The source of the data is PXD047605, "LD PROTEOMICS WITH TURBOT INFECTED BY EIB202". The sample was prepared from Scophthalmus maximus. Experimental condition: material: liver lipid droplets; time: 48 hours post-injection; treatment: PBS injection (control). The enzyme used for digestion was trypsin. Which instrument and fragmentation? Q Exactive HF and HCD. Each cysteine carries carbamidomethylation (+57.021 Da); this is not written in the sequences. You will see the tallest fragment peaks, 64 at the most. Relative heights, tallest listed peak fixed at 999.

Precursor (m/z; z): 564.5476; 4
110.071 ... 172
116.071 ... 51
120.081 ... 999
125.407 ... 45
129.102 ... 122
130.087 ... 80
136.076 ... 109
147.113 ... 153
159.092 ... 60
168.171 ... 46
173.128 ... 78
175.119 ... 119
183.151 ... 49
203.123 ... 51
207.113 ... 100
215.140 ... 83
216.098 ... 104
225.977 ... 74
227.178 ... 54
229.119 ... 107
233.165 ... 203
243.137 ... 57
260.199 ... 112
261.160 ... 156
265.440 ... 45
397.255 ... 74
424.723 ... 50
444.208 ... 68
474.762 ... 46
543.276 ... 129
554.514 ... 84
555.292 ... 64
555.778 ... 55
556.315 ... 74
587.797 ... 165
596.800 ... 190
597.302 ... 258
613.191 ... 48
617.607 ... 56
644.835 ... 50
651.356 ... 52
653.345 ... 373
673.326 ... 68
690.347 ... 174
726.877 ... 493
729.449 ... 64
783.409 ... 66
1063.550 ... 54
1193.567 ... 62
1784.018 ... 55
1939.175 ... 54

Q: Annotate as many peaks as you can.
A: immonium H at 110.07, immonium F at 120.08, y1-H2O at 129.10, y1-NH3 at 130.09, y1 at 147.11, b2 at 216.10, internal-VE at 229.12, internal-FI-CO at 233.17, y2 at 260.20, internal-FI at 261.16, y3 at 397.26, b4 at 444.21, y8^2+ at 474.76, b5 at 543.28, y10-H2O^2+ at 587.80, y10^2+ at 596.80, y10^2+ 13C at 597.30, y11-NH3^2+ at 644.84, y11^2+ at 653.35, b6-NH3 at 673.33, b6 at 690.35, y12^2+ at 726.88, y13^2+ at 783.41, y9 at 1063.55

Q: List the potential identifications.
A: SQVEVFIFLEDDHSLVHLK (firm)